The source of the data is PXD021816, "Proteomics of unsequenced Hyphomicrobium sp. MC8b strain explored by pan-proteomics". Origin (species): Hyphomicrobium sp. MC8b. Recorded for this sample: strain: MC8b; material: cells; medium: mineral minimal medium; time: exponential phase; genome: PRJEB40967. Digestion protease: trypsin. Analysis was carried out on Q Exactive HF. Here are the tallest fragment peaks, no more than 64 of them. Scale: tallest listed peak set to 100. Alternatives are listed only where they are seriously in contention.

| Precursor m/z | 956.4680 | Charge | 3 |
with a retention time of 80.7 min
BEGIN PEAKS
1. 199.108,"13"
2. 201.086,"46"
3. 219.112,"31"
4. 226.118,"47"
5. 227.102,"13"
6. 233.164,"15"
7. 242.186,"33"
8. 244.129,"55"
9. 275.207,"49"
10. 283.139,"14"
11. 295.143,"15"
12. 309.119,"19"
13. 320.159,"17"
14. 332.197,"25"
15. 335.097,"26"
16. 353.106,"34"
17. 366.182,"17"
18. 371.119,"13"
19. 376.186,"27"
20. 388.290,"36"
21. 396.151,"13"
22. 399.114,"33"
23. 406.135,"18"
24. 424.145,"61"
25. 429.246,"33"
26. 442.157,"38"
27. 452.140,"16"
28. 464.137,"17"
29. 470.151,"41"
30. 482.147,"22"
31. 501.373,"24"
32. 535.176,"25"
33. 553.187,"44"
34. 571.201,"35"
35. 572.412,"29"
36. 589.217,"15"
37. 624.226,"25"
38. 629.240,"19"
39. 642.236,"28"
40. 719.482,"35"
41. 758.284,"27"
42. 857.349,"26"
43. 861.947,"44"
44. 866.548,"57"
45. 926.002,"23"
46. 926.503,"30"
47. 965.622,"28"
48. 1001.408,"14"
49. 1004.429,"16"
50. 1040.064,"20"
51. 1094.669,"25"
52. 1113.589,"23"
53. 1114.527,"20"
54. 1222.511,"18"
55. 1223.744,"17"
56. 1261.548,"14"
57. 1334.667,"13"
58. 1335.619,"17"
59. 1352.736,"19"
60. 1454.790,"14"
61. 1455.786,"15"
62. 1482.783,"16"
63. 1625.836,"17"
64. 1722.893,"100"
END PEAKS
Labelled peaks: 201.086 (b2) | 219.112 (internal AF) | 242.186 (internal LK) | 244.129 (internal DK) | 275.207 (y2) | 295.143 (internal FF) | 320.159 (internal TAF) | 332.197 (internal AFL) | 366.182 (internal FFA) | 371.119 (internal N[Ammonia-loss]GDT) | 376.186 (internal FLD) | 388.290 (y3) | 399.114 (internal EN[Ammonia-loss]GD) | 442.157 (a5) | 452.140 (b5-H2O) | 470.151 (b5) | 501.373 (y4) | 553.187 (b6-H2O) | 571.201 (b6) | 572.412 (y5) | 624.226 (b7-H2O) | 629.240 (internal PGSEEE) | 642.236 (b7) | 719.482 (y6) | 861.947 (y15(2+)) | 866.548 (y7) | 926.002 (y16(2+)) | 926.503 (y16(2+) isotope) | 965.622 (y8) | 1040.064 (y18(2+)) | 1094.669 (y9) | 1113.589 (y19(2+)) | 1352.736 (y11) | 1625.836 (y14) | 1722.893 (y15)
Peptide call: AEN[Ammonia-loss]GDTAFLDKPGSEEEEVFFALLKK (prob. 70%)